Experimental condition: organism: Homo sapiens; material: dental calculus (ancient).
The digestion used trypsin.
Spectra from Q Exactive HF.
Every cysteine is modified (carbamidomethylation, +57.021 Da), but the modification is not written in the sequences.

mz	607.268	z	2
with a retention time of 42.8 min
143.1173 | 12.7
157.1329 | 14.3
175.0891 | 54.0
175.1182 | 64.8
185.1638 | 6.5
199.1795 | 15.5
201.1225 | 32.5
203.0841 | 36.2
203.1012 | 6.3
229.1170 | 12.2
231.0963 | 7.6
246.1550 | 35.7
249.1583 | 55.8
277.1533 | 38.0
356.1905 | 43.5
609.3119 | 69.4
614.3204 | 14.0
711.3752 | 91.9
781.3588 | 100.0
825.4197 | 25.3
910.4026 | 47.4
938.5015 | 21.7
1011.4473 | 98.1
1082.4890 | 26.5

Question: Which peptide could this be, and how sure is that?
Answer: MATEGDWTFR (prob. 0.99)

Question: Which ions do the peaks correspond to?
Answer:
175.09 → a2
175.12 → y1
203.08 → b2
203.10 → int(TE-CO)
231.10 → int(TE)
609.31 → y4
781.36 → y6
910.40 → y7
1011.45 → y8
1082.49 → y9

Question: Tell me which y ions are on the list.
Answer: y1, y4, y6, y7, y8 and y9.

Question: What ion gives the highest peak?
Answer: The ion observed at m/z 781.3588 is y6. It represents the last 6 residues (GDWTFR), charge 1+.